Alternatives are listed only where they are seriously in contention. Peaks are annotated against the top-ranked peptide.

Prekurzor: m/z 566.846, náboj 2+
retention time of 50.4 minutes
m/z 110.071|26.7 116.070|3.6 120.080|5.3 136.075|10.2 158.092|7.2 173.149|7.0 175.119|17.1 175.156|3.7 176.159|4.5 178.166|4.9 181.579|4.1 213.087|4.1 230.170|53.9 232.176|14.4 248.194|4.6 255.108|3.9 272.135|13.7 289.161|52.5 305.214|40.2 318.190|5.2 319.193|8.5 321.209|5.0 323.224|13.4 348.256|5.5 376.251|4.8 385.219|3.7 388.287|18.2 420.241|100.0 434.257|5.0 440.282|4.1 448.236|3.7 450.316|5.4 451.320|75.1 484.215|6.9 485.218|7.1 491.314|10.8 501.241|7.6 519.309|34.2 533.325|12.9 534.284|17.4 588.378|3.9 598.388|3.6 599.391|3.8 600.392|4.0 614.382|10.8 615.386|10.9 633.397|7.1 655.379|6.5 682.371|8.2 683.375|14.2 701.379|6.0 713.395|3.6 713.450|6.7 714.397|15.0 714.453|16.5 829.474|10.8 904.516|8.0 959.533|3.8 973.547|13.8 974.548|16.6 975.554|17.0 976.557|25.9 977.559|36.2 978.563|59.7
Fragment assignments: nothing assigned
Proposed peptide: no reliable match
Neutral mass: 1131.677 Da

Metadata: The sample was obtained from Mus musculus. The digesting enzyme was trypsin. The experiment used Orbitrap Fusion Lumos as its mass spectrometer.